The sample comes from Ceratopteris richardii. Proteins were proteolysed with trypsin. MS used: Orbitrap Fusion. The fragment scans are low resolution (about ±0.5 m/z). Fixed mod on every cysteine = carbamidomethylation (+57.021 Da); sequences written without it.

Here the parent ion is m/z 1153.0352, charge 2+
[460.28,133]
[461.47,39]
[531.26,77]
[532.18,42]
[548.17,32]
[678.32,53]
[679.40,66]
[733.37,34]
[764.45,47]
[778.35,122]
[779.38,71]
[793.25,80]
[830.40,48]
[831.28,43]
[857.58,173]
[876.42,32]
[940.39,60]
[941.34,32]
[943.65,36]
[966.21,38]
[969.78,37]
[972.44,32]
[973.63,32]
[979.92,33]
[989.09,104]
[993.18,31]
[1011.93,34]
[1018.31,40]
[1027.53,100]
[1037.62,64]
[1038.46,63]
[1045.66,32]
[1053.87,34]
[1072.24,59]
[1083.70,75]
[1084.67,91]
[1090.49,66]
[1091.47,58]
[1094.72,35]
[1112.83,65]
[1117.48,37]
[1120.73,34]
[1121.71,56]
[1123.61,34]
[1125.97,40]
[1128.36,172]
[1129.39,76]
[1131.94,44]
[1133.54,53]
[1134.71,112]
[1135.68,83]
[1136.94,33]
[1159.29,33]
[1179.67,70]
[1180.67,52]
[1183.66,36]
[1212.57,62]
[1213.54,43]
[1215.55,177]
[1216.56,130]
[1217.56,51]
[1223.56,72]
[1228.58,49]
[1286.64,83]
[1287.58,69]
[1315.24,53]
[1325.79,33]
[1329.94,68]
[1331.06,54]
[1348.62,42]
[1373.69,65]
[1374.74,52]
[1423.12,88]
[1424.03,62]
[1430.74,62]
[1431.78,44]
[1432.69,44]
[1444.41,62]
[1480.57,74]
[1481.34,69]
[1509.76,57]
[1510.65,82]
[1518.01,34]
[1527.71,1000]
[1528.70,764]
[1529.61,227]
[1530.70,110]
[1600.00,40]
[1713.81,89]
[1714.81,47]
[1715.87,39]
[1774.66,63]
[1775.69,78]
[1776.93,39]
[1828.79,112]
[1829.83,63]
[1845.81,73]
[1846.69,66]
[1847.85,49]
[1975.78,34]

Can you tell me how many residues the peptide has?
Its length is 21 residues.

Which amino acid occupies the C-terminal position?
It is arginine (R).

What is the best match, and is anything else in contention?
VMVFDWPGSASTSFDFAPTSR - 99%

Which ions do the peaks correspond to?
y15: 1527.71
y15 isotope: 1528.70
y11: 1215.55
y16 2+: 857.58
y10: 1128.36
y4: 460.28
y11 isotope: 1216.56
b6: 778.35
y17: 1828.79
y9: 1027.53
y16: 1713.81
y12: 1286.64
y15-NH3: 1510.65
y7: 793.25
y5: 531.26
y10 isotope: 1129.39
b17: 1845.81
b6 isotope: 779.38
y12 isotope: 1287.58
b10: 1090.49
b17 isotope: 1846.69
y13: 1373.69
y17 isotope: 1829.83
y14: 1430.74
y8: 940.39
b10 isotope: 1091.47
y15-H2O: 1509.76
y6: 678.32
y13 isotope: 1374.74
y15 2+: 764.45
y16 isotope: 1714.81
y14 isotope: 1431.78
y4 isotope: 461.47
y18: 1975.78
y8 isotope: 941.34

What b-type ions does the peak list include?
b6, b10 and b17.

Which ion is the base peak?
Peak at m/z 1527.71, assigned y15: the last 15 residues (PGSASTSFDFAPTSR), charge 1+.

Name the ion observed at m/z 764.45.
m/z 764.45 corresponds to y15 2+, i.e. the last 15 residues (PGSASTSFDFAPTSR), charge 2+.